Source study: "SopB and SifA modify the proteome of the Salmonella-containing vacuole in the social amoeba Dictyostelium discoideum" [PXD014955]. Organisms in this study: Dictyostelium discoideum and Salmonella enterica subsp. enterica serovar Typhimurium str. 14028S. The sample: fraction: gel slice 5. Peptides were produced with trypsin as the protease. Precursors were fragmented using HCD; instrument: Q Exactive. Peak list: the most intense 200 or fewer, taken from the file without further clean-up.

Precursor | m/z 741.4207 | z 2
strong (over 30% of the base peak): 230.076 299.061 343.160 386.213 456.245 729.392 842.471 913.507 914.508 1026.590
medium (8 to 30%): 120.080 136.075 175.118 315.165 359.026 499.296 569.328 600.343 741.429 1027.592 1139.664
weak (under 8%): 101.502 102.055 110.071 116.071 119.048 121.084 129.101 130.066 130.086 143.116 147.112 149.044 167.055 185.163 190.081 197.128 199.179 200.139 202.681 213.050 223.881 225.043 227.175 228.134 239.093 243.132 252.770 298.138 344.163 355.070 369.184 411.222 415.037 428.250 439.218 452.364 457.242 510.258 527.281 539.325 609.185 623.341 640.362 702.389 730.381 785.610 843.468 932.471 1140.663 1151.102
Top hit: DNLLIALQ[Deamidated]TLPNR (confidence 0.99)
Modified residues: deamidation on Q8
Formula: C65H112N18O21
Error: +1.3 ppm
Intensity explained: 75%
Cleavages seen: 10 of 12
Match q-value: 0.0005
Neutral mass: 1480.827 Da
Marked peaks:
175.118: y1
386.213: y3
499.296: y4
600.343: y5
729.392: y6
842.471: y7
913.507: y8
1026.590: y9
1139.664: y10
230.076: b2
343.160: b3
456.245: b4
569.328: b5
640.362: b6
369.184: y3-17
213.050: b2-17
439.218: b4-17
623.341: b6-17
315.165: a3
428.250: a4
199.179: int LL-28
200.139: int NL-28
227.175: int LL
228.134: int NL
243.132: int LQ[Deamidated]
344.163: b3 iso1
843.468: y7 iso1
914.508: y8 iso1
1027.592: y9 iso1
1140.663: y10 iso1